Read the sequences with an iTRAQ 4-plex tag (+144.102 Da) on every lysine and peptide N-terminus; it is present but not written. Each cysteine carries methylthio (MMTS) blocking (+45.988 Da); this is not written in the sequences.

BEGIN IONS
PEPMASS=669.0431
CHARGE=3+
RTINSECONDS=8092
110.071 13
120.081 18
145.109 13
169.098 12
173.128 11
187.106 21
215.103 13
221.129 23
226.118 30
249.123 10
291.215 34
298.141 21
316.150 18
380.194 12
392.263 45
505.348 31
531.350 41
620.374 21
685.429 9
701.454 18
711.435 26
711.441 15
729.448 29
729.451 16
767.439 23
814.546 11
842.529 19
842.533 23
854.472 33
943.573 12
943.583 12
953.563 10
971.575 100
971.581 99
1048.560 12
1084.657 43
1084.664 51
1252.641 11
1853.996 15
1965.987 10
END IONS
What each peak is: y1 291.215, b4 620.374, H immonium 110.071, whole tag 145.109
Matches: {"QHIPVVVNENM(ox)VGHK": 0.60, "ERLVTVPEGTSLDATK selected as M+1": 0.10, "another sequence or form": 0.30}
Different peptides fit this precursor.

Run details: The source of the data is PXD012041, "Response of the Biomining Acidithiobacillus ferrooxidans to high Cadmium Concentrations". The sample is from Acidithiobacillus ferrooxidans ATCC 53993. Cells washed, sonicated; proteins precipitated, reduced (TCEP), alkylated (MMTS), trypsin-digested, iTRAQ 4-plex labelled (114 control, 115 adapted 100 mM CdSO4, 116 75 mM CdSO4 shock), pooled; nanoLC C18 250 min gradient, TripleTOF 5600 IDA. Experimental condition: strain: ATCC 53993; material: cells; itraq mix: control (114), adapted to 100 mM CdSO4 (115), 60 min shock in 75 mM CdSO4 (116). enzyme=trypsin. Data acquired on TripleTOF 5600.